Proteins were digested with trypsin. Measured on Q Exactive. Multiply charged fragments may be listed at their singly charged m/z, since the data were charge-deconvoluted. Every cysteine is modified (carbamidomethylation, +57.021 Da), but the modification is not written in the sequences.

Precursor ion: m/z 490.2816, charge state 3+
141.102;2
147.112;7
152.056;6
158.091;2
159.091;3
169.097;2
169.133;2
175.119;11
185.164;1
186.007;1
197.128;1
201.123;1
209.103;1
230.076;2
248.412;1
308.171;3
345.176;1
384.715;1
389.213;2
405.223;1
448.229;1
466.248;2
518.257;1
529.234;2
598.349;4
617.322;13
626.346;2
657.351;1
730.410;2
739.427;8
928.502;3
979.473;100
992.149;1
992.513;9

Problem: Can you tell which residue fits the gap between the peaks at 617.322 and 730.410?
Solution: The residue matching the gap of 113.088 is leucine or isoleucine (L/I), residue mass 113.084.

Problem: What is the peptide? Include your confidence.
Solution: VCRPLLIVENQK (prob. 0.99)

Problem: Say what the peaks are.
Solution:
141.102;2 unassigned
147.112;7 y1
152.056;6 unassigned
158.091;2 unassigned
159.091;3 unassigned
169.097;2 unassigned
169.133;2 unassigned
175.119;11 unassigned
185.164;1 unassigned
186.007;1 unassigned
197.128;1 unassigned
201.123;1 unassigned
209.103;1 unassigned
230.076;2 unassigned
248.412;1 unassigned
308.171;3 unassigned
345.176;1 unassigned
384.715;1 unassigned
389.213;2 y3
405.223;1 unassigned
448.229;1 unassigned
466.248;2 unassigned
518.257;1 y4
529.234;2 unassigned
598.349;4 a5
617.322;13 y5
626.346;2 b5
657.351;1 unassigned
730.410;2 y6
739.427;8 b6
928.502;3 unassigned
979.473;100 unassigned
992.149;1 unassigned
992.513;9 unassigned

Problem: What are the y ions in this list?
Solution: y1, y3, y4, y5 and y6.